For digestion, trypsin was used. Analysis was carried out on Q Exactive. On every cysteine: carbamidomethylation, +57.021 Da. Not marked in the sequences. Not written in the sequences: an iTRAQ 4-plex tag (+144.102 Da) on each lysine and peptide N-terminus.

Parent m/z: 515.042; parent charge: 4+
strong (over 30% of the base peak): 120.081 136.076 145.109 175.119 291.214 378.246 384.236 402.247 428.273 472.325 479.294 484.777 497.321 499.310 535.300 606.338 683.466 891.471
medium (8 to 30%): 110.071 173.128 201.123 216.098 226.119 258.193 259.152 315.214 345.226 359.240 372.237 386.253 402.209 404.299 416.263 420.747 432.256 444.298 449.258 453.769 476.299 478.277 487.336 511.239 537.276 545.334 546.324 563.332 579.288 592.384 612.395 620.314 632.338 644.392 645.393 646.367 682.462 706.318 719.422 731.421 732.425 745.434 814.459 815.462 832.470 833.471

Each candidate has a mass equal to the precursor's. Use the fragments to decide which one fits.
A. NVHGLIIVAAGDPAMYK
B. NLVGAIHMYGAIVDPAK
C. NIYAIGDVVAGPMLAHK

The peptide is NIYAIGDVVAGPMLAHK (C).

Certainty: 99%
Peak assignments: 291.214 y1 | 428.273 y2 | 499.310 y3 | 612.395 y4 | 420.747 y6^2+ | 449.258 y7^2+ | 484.777 y8^2+ | 259.152 b1 | 372.237 b2 | 535.300 b3 | 606.338 b4 | 719.422 b5 | 891.471 b7 | 226.119 internal-AGP | 110.071 imm. H | 136.076 imm. Y | 145.109 cleaved tag